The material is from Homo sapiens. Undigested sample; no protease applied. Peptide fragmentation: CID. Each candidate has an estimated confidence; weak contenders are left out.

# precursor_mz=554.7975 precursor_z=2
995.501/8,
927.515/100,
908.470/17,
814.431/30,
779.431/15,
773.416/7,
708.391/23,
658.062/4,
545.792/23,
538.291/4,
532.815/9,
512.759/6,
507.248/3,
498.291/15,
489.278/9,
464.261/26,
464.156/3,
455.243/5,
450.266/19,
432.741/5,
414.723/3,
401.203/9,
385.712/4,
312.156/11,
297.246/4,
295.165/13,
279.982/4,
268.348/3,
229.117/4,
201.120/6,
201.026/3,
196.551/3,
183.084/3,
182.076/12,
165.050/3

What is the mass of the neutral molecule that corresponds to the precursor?
Taking the proton mass 1.00728 off the m/z and then multiplying by 2 gives 1107.580 Da.

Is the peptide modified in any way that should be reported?
None to report.

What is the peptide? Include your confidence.
1. ISEAGKDLLY, probability 99%

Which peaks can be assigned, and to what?
201.12: b2; 229.12: int(DL); 295.17: y2; 312.16: b3-H2O; 401.20: b4; 464.26: b9 2+; 545.79: precursor-H2O 2+; 708.39: y6; 779.43: y7; 814.43: b8; 908.47: y8; 927.52: b9; 995.50: y9

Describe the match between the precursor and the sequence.
Against the calculated m/z of 554.7979, the error is -0.7 ppm.

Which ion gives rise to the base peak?
The peak at m/z 927.515 is b9: the first 9 residues (ISEAGKDLL), charge 1+.